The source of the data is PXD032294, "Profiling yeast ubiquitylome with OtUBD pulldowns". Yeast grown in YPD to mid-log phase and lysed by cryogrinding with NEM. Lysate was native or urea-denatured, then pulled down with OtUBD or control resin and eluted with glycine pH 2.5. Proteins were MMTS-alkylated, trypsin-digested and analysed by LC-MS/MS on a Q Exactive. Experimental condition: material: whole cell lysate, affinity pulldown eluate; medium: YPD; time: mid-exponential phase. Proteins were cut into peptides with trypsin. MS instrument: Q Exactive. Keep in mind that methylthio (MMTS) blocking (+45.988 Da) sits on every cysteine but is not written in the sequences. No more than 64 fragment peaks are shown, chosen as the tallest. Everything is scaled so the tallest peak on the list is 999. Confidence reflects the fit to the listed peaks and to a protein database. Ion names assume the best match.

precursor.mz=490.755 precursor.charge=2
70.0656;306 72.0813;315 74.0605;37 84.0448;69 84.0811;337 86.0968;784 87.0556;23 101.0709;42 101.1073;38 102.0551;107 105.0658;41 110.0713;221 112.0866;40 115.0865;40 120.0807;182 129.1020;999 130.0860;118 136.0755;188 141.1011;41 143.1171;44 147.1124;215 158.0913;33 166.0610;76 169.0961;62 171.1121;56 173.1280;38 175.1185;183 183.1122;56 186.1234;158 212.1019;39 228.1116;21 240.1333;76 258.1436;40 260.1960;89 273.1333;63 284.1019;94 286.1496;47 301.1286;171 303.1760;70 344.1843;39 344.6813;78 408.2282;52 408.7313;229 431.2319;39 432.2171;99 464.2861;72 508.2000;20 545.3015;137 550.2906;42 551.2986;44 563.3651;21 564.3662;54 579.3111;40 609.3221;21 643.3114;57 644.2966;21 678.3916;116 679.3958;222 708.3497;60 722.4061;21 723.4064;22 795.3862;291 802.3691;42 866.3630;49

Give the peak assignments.
129.1020: y1-H2O, 86.0968: immonium L/I, 84.0811: immonium K-NH3, 795.3862: y7, 147.1124: y1, 120.0807: immonium F, 186.1234: b2, 130.0860: y1-NH3, 102.0551: immonium E, 260.1960: y2, 464.2861: y4, 84.0448: immonium E-H2O, 169.0961: b2-NH3, 708.3497: y6, 579.3111: y5, 101.1073: immonium K

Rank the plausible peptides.
GKSEDGFLK
Assignment confidence: 99%